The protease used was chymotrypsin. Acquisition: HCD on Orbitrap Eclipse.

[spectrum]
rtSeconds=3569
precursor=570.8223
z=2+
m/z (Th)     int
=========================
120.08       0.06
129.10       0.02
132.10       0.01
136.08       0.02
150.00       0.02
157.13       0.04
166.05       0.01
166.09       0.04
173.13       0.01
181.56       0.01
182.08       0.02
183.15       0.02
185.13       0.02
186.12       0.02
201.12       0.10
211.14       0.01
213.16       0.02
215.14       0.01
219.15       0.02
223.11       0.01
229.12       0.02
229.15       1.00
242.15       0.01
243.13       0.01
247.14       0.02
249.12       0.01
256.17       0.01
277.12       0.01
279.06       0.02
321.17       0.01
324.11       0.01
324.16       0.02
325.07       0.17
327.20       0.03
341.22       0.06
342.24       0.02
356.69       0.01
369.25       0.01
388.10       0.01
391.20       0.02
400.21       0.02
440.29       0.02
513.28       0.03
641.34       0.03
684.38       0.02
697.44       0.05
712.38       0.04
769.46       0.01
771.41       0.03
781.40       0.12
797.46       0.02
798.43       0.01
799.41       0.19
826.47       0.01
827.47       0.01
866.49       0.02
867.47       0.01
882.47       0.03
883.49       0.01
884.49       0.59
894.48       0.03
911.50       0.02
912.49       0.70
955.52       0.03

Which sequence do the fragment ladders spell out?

The precursor, m/z 570.8223 with charge state 2+, has neutral mass 1139.630 Da.

y series, read from the C-terminus, starting from water plus a proton (19.018):
y1 132.10: +113.08 = L/I
y2 229.15: +97.05 = P
y3 342.24: +113.09 = L/I
End of the y ladder to MH+: 798.40 = a stretch that the mass alone does not identify

b series | from N-terminus | start H+ (1.007):
b(n) 513.28: +512.27 = a stretch that the mass alone does not identify
b(n) 641.34: +128.06 = Q
b(n) 712.38: +71.04 = A
b(n) 799.41: +87.03 = S
b(n) 912.49: +113.08 = L/I
MH+ less water exceeds the last b ion by 210.14, corresponding to a gap, perhaps L/I + P

Reading, N- to C-terminus: {512.27}QASLPL (unresolved stretches are given as masses). I and L are not distinguished.

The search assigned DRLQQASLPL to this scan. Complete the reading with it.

512.27: DRLQ, 512.271 by calculation
Total: 1139.630 Da calculated, 1139.630 Da from the precursor.

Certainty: confident, 99%
Annotated peaks:
229.15,y2
912.49,b8
884.49,a8
799.41,b7
781.40,b7-H2O
201.12,SL internal
712.38,b6
771.41,a7
894.48,b8-H2O
513.28,b4
641.34,b5
342.24,y3
391.20,b7-H2O++
400.21,b7++
684.38,a6
321.17,b5++
132.10,y1
211.14,y2-H2O
356.69,b6++
242.15,LQ internal
173.13,SL-CO internal